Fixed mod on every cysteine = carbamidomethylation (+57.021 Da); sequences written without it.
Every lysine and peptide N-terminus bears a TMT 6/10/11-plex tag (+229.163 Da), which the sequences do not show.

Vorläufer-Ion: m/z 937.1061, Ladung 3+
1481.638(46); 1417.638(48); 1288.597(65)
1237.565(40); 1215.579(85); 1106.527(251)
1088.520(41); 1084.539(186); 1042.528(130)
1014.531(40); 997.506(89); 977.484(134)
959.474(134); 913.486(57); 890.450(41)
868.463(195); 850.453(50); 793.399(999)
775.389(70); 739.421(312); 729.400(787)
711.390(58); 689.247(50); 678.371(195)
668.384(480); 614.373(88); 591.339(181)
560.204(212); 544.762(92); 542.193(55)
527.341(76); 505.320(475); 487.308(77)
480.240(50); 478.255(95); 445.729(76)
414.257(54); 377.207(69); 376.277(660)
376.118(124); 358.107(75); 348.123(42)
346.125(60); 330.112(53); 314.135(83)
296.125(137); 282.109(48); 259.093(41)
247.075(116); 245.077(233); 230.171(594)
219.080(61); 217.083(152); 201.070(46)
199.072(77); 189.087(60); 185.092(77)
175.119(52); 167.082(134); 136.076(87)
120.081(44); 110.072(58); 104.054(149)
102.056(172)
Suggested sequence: M[Oxidation]TLSDPSEMDELMSEEAYEK - 99%
Chemical formula: C112[13C]8H191N23[15N]2O45S3
Calculated monoisotopic mass: 2808.2797 Da
Precursor mass error: +6.0 ppm
Bonds covered: 18 of 19
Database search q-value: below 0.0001
From protein: Glycine cleavage system H protein, mitochondrial (Gcsh, Q91WK5)
Protein positions: 144-163
Measured neutral mass: 2808.296 Da
Annotation: imm(E) 102.06, imm(M) 104.05, imm(Y) 136.08, int(PS-H2O) 167.08, int(PS) 185.09, int(SE-CO) 189.09, int(SE-H2O) 199.07, int(MS-H2O) 201.07, int(SE) 217.08, int(MS) 219.08, intact tag 230.17, int(DE) 245.08, int(MD) 247.08, int(EE) 259.09, int(PSE-H2O) 296.13, int(PSE) 314.14, int(SEM-H2O) 330.11, int(SEE) 346.13, int(SEM) 348.12, int(EMD-H2O) 358.11, int(EMD) 376.12, y1 376.28, b1 377.21, b2-CH4SO 414.26, b2 478.26, y2-H2O 487.31, y2 505.32, b3-CH4SO 527.34, int(PSEMD) 560.20, b3 591.34, b4-CH4SO 614.37, y3 668.38, b4 678.37, int(PSEMDE) 689.25, b5-CH4SO 729.40, y4 739.42, b5-H2O 775.39, b5 793.40, y5-H2O 850.45, y5 868.46, b6 890.45, b7-CH4SO 913.49, b7-H2O 959.47, b7 977.48, y6 997.51, b8-CH4SO 1042.53, y7 1084.54, b8-H2O 1088.52, b8 1106.53, y8 1215.58, b9 1237.57, b10-CH4SO 1288.60, b11-CH4SO 1417.64, b11 1481.64

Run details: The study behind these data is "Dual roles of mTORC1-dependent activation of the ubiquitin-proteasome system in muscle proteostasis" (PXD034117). The sample was prepared from Mus musculus. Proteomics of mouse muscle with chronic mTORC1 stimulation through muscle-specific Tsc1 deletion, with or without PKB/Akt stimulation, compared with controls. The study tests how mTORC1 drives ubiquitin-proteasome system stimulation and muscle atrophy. Experimental condition: material: skeletal muscle. enzyme=trypsin. Source instrument: Q Exactive HF.